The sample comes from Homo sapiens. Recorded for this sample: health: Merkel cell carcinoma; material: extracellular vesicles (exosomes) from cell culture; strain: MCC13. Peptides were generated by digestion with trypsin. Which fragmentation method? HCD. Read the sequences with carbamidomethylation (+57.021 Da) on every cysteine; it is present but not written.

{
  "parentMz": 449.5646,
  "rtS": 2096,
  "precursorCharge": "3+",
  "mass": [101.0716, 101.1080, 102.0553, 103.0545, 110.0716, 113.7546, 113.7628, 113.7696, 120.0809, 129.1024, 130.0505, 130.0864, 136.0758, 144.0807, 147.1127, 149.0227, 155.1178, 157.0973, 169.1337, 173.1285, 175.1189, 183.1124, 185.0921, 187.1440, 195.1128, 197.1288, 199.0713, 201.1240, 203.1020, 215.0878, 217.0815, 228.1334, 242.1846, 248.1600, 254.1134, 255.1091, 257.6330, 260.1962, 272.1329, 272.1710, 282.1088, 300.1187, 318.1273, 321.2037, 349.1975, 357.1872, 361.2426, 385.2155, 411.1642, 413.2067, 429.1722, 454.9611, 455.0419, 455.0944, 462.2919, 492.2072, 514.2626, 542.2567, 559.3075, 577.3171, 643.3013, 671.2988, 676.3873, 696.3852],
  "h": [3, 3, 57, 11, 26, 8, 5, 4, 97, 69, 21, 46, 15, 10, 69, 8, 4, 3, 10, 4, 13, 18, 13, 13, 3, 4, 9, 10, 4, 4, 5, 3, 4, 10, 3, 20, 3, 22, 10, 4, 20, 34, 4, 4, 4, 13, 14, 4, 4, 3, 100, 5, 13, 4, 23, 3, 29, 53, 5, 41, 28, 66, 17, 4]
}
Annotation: {"101.11": "K immonium", "102.06": "E immonium", "129.10": "y1-H2O", "130.05": "a1", "130.09": "y1-NH3", "147.11": "y1", "185.09": "TT-H2O internal", "199.07": "DT-H2O internal", "203.10": "TT internal", "215.09": "b3(2+)", "217.08": "DT internal", "242.18": "y2-H2O", "260.20": "y2", "272.13": "RD internal", "300.12": "DTT-H2O internal", "318.13": "DTT internal", "361.24": "y3", "411.16": "b3-H2O", "429.17": "b3", "462.29": "y4", "514.26": "a4", "542.26": "b4", "559.31": "y5-H2O", "577.32": "y5", "643.30": "a5", "671.30": "b5", "676.39": "y6"}
Putative peptide: (ac)-DRDLEVDTTLK, probability 99%
PTMs: acetylation on the N-terminus
Precursor error: -0.4 ppm
Explained intensity: 66%
Cleavages seen: 8 of 10
Protein match: Collagen alpha-1(I) chain (COL1A1, P02452)
Position in protein: 1226-1236
Observed mass: 1345.672 Da